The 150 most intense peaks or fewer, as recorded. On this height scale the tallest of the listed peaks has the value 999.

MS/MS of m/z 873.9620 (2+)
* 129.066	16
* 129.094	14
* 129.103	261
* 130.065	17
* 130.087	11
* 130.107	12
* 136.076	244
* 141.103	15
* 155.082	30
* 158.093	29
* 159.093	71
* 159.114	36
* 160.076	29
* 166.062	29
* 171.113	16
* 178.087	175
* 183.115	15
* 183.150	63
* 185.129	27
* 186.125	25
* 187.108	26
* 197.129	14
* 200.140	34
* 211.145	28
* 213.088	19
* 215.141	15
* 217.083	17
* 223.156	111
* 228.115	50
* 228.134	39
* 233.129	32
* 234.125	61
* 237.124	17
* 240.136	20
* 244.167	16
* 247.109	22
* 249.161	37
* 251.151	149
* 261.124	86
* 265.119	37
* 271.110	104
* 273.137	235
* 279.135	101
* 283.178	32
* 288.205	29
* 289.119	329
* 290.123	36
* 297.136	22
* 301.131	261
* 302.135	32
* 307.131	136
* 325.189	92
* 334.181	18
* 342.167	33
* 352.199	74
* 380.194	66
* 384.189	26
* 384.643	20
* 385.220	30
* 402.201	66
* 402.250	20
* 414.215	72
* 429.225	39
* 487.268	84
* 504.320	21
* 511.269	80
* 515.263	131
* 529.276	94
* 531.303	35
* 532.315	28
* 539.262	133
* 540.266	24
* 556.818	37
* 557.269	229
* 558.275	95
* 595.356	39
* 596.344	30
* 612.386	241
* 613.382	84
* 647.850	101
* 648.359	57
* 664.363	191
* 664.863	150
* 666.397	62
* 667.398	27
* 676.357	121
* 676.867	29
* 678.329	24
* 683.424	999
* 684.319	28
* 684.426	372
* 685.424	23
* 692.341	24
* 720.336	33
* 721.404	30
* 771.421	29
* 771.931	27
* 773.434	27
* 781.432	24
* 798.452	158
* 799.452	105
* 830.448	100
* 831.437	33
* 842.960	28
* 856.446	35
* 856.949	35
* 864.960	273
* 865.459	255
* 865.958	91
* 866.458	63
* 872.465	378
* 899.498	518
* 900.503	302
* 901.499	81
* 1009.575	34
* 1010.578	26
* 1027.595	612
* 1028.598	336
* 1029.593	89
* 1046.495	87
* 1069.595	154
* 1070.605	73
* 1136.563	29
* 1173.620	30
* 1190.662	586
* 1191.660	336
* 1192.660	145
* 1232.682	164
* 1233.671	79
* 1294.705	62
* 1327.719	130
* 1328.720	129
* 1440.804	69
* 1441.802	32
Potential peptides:
- [Acetyl]-YTLHYKTDAPLNIR | 0.85
Elemental formula: C80H123N21O23 | Precursor mass error: -0.4 ppm | Share of listed intensity explained: 70% | Bonds covered: 10 of 13 | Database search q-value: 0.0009 | Protein: Heat shock protein 75 kDa, mitochondrial (TRAP1, Q12931) | Species: Homo sapiens | Observed mass: 1745.909 Da | Order not shown by the fragments: Y1-T2, P10-L11, I13-R14
Peak assignments:
288.205 → y2
402.250 → y3
612.386 → y5
683.424 → y6
798.452 → y7
899.498 → y8
1027.595 → y9
1190.662 → y10
1327.719 → y11
664.363 → y11 2+
1440.804 → y12
307.131 → b2
720.336 → b5
158.093 → y1-NH3
385.220 → y3-NH3
595.356 → y5-NH3
666.397 → y6-NH3
781.432 → y7-NH3
289.119 → b2-H2O
402.201 → b3-H2O
539.262 → b4-H2O
1046.495 → b8-H2O
178.087 → a1
279.135 → a2
692.341 → a5
864.960 → precursor-H2O 2+
183.150 → internal PL-CO
197.129 → internal TL-H2O
200.140 → internal LN-CO
211.145 → internal PL
215.141 → internal TL
217.083 → internal TD
223.156 → internal LH-CO
228.134 → internal LN
251.151 → internal LH
273.137 → internal HY-CO
301.131 → internal HY
325.189 → internal PLN
352.199 → internal TLH
414.215 → internal LHY
429.225 → internal HYK
515.263 → internal TLHY
136.076 → Y immonium
290.123 → b2-H2O iso1
302.135 → internal HY iso1
540.266 → b4-H2O iso1
664.863 → y11 2+ iso1
667.398 → y6-NH3 iso1
684.426 → y6 iso1
685.424 → y6 iso2
799.452 → y7 iso1
865.459 → precursor-H2O 2+ iso1
865.958 → precursor-H2O 2+ iso2
866.458 → precursor-H2O 2+ iso3
900.503 → y8 iso1
901.499 → y8 iso2
1028.598 → y9 iso1
1029.593 → y9 iso2
1191.660 → y10 iso1
1192.660 → y10 iso2
1328.720 → y11 iso1
1441.802 → y12 iso1

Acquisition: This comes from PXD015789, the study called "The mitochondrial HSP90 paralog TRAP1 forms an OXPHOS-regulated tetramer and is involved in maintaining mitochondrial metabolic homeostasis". The origin of the sample is Homo sapiens. The peptides result from digestion with trypsin. Data were collected with HCD fragmentation on Q Exactive.